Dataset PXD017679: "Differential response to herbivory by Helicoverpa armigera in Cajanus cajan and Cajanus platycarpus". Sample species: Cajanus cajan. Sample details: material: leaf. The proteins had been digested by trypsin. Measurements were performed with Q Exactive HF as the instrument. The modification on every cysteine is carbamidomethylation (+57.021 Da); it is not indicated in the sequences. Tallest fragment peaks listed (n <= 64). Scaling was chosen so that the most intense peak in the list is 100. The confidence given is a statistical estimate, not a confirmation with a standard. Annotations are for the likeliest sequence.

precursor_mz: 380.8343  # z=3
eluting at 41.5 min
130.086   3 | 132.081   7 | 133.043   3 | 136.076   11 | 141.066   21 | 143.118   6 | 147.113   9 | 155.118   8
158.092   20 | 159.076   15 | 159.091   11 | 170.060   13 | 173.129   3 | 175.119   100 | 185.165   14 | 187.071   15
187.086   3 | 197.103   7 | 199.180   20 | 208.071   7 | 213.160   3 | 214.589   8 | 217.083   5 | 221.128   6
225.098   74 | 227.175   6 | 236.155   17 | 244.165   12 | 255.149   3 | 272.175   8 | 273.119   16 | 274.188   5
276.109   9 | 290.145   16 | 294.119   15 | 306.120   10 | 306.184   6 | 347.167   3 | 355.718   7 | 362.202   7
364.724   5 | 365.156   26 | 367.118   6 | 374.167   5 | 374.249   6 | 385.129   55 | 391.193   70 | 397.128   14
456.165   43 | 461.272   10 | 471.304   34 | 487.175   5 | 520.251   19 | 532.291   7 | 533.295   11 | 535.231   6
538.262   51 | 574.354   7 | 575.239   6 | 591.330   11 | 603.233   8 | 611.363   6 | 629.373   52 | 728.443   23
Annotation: 175.119 [y1]; 290.145 [y2]; 391.193 [y3]; 538.262 [y4]; 225.098 [b2]; 385.129 [b3]; 456.165 [b4]; 603.233 [b5]; 158.092 [y1-NH3]; 273.119 [y2-NH3]; 374.167 [y3-NH3]; 520.251 [y4-H2O]; 367.118 [b3-H2O]; 197.103 [a2]; 575.239 [a5]; 217.083 [internal TD]; 133.043 [immonium C(cam)]
Leading candidate: SHCAFFTDR (prob. 0.99)
Modified residues: only the fixed ones | Formula: C49H69N15O15S | Calculated monoisotopic mass: 1139.4818 Da | Mass error: -0.7 ppm | Explained intensity: 49% | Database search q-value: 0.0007 | Organism: Cajanus cajan | Stretches of unproven order: S1-H2
Likely co-fragmented peptide: GELLVGTPAKR (3+), giving 187.071 [b2]; 374.249 [y3]; 471.304 [y4]; 629.373 [y6]; 728.443 [y7]